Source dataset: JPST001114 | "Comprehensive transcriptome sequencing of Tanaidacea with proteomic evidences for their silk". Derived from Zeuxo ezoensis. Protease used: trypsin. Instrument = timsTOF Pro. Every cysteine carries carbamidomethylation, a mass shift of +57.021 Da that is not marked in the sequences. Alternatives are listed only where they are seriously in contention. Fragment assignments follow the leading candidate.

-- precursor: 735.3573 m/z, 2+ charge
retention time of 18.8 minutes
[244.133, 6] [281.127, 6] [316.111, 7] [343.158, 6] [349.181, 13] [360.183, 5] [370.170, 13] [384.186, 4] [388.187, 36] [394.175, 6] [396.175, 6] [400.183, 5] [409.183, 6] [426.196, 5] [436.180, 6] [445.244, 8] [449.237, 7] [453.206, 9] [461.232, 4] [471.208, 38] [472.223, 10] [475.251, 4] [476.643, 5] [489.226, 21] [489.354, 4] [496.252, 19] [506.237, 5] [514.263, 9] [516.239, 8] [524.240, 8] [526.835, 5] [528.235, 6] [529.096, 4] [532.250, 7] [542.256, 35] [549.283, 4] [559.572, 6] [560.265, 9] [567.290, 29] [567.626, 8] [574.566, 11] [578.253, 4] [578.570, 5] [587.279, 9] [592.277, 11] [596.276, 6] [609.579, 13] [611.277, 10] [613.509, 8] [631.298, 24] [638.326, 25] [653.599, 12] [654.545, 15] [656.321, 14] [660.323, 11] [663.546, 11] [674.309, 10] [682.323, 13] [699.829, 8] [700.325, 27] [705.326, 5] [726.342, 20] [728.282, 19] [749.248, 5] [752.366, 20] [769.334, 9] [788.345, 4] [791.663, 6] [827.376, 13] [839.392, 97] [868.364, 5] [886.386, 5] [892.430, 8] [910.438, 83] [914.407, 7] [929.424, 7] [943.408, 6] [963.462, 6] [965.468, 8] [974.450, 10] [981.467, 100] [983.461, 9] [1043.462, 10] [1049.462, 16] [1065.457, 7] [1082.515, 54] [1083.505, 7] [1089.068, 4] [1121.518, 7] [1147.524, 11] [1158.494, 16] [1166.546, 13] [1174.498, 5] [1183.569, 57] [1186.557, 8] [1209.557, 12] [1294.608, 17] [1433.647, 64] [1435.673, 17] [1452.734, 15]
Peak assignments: 349.181 is y3; 370.170 is b4-H2O; 388.187 is b4; 461.232 is a5; 489.226 is b5; 496.252 is y4; 542.256 is b6-H2O; 549.283 is y5-H2O; 560.265 is b6; 567.290 is y5; 592.277 is y12^2; 631.298 is b7; 638.326 is y6; 656.321 is y13^2; 699.829 is y14^2; 700.325 is b8-H2O; 726.342 is precursor-H2O^2; 752.366 is y7; 839.392 is y8; 886.386 is b10-NH3; 892.430 is y9-H2O; 910.438 is y9; 963.462 is y10-H2O; 974.450 is b11; 981.467 is y10; 1082.515 is y11; 1121.518 is b12; 1166.546 is y12-NH3; 1183.569 is y12; 1294.608 is y13-NH3
First choice: ASQTTAASNAAFSSR
Match confidence: confident
Alternatives: n/a
Mods: none
Precursor error: +6.4 ppm
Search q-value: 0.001
Specificity: one end was not made by the enzyme
Order taken from the database: S13-R15